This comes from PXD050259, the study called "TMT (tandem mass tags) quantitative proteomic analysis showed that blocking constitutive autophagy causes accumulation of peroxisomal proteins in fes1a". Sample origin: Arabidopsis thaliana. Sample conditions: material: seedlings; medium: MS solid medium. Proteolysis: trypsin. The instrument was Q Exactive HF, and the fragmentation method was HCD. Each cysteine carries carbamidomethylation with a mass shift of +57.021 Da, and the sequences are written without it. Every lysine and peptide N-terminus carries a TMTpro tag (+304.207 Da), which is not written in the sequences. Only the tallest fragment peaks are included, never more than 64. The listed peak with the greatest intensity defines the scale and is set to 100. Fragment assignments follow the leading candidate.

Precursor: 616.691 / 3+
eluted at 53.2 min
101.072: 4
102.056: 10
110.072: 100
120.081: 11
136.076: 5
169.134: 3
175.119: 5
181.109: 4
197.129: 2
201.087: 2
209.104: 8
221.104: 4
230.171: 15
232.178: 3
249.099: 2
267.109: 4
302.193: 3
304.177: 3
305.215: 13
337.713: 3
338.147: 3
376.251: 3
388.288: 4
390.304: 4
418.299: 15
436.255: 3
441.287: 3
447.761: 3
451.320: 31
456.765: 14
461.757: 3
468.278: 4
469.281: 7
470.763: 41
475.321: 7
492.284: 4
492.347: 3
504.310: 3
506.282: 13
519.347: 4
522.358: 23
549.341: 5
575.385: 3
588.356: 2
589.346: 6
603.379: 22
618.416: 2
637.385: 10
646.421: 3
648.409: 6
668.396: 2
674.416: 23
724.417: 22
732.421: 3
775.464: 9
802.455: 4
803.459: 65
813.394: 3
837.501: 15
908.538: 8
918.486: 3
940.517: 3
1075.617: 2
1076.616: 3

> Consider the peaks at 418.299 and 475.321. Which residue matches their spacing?
The gap is 57.022, which matches glycine (G), residue mass 57.021.

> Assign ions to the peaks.
451.320: y1 +K; 522.358: y2 +A; 637.385: y3 +D; 724.417: y4 +S; 837.501: y5 +L; 908.538: y6 +A; 418.299: b1 +L; 475.321: b2 +G; 603.379: b3 +Q; 674.416: b4 +A; 803.459: b5 +E; 940.517: b6 +H; 470.763: b6^2; 506.282: b7^2 +A; 461.757: b6-H2O^2; 390.304: a1; 575.385: a3; 646.421: a4; 775.464: a5; 181.109: internal HA-CO; 201.087: internal AE; 209.104: internal HA; 249.099: internal EH-H2O; 267.109: internal EH; 338.147: internal AEH; 101.072: imm(Q); 102.056: imm(E); 110.072: imm(H); 305.215: tag ion

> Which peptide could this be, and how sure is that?
LGQAEHALSDAK [0.99]

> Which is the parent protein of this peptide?
Serine/threonine-protein kinase BSK1-like TPR repeats domain-containing protein (AN1_LOCUS11761, A0A654F440), residues 599 to 610 (other genes whose proteins hold it: 3).

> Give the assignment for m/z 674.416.
For m/z 674.416, the assignment is b4: the first 4 residues (LGQA), charge 1+.

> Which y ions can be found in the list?
y1, y2, y3, y4, y5 and y6.

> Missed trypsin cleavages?
None.